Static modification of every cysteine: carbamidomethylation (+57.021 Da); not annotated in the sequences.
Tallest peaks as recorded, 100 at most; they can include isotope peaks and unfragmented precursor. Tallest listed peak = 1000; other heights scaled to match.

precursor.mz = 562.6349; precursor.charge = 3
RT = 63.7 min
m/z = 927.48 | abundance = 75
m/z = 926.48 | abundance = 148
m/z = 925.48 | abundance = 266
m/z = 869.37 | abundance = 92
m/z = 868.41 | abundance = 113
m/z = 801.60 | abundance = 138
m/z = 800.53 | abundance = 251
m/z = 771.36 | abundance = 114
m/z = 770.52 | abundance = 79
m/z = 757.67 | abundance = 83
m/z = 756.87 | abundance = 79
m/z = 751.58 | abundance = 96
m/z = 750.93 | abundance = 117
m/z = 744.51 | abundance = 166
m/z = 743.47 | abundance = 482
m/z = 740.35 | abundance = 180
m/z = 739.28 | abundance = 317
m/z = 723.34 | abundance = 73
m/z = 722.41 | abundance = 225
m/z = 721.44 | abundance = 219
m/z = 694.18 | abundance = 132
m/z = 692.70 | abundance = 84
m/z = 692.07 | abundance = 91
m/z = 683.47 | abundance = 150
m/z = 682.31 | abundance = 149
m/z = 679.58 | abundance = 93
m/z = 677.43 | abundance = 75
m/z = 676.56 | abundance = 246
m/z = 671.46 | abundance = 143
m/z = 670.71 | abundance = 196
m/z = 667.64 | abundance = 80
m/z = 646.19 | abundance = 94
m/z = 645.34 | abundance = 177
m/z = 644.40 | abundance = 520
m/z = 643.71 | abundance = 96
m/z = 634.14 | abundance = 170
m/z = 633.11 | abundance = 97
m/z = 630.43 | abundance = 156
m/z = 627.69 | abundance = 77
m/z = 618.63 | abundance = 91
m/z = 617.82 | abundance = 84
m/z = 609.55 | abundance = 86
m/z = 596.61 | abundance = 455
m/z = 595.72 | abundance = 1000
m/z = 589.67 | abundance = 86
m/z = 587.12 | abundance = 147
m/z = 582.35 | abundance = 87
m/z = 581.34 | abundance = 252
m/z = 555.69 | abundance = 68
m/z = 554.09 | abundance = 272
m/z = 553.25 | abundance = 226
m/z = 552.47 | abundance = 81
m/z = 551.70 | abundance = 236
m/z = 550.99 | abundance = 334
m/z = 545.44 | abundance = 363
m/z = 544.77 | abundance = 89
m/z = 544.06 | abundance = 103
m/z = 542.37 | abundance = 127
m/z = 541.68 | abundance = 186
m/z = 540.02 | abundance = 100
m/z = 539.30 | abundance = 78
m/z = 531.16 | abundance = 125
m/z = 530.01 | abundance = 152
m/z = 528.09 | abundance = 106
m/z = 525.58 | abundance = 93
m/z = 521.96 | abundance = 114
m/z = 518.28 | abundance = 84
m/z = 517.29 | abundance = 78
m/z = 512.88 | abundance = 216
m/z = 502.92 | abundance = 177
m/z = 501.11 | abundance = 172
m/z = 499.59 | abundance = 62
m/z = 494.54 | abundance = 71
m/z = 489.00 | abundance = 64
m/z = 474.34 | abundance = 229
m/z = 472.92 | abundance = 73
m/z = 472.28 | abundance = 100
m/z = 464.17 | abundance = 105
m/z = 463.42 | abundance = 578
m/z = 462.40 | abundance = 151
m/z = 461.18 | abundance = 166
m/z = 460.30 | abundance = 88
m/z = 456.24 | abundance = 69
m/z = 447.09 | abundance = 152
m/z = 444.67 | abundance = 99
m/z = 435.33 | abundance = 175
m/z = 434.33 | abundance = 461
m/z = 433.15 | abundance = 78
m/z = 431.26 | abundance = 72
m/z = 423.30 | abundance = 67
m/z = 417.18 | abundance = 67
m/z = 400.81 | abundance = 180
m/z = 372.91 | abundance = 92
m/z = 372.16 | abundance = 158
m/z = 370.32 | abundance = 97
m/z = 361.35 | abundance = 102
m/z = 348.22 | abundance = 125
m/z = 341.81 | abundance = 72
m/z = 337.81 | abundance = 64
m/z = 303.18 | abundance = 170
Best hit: KDSVTLVGFGTFMQR (prob. 0.99)
Modified residues: none
Chemical formula: C75H120N20O22S
Error: +13.1 ppm
Matched intensity: 33%
Cleavages seen: 8 of 14
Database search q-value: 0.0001
Order taken from the database: K1-L6, Q14-R15
Fragment assignments: 303.18 -> y2; 341.81 -> y5++; 400.81 -> b8++; 417.18 -> y3-NH3; 434.33 -> y3; 435.33 -> y3 isotope; 463.42 -> y8-H2O++; 472.28 -> y8++; 474.34 -> b9++; 502.92 -> b10++; 521.96 -> y9++; 581.34 -> y4; 582.35 -> y4 isotope; 644.40 -> b6; 645.34 -> b6 isotope; 682.31 -> y5; 721.44 -> y6-H2O; 739.28 -> y6; 740.35 -> y6 isotope; 743.47 -> b7; 744.51 -> b7 isotope; 770.52 -> y14-H2O++; 800.53 -> b8; 801.60 -> b8 isotope

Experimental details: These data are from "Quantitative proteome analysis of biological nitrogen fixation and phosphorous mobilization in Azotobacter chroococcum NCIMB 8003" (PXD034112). Conditions of this sample: organism: Azotobacter chroococcum; strain: NCIMB 8003; material: cells. Enzyme used for proteolysis: trypsin. MS instrument: Orbitrap Fusion | fragmentation: CID. The fragment scans are low resolution (about ±0.5 m/z).